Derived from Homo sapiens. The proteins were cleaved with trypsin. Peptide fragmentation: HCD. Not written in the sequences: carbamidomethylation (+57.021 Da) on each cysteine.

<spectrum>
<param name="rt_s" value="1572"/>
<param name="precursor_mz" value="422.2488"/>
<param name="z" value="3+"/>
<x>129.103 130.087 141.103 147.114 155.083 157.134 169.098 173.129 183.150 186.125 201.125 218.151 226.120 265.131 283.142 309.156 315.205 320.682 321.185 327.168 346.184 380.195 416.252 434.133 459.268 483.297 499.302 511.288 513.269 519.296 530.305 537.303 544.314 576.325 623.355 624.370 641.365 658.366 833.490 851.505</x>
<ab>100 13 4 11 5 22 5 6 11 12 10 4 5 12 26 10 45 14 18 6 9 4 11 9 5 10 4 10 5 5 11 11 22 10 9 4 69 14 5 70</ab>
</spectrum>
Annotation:
m/z 147.114: y1 +K
m/z 218.151: y2 +A
m/z 315.205: y3 +P
m/z 416.252: y4 +T
m/z 544.314: y6 +GA
m/z 641.365: y7 +P
m/z 321.185: y7(2+)
m/z 851.505: y9 +PL
m/z 576.325: y12(2+) +N(deam)GK
m/z 511.288: b5
m/z 624.370: b6 +L
m/z 129.103: y1-H2O
m/z 130.087: y1-NH3
m/z 623.355: y7-H2O
m/z 833.490: y9-H2O
m/z 201.125: a2
m/z 483.297: a5
m/z 141.103: internal-PA-CO
m/z 155.083: internal-PG
m/z 169.098: internal-PA
m/z 186.125: internal-GK
m/z 226.120: internal-PGA
m/z 327.168: internal-PGAT
m/z 537.303: internal-PLPGAT
Candidate: IN(deam)GKPLPGATPAK
How sure: 99%
Next best: none in contention
Molecular formula: C57H97N15O17
Precursor mass error: +4.6 ppm
Order taken from the database: N2-K4, G8-A9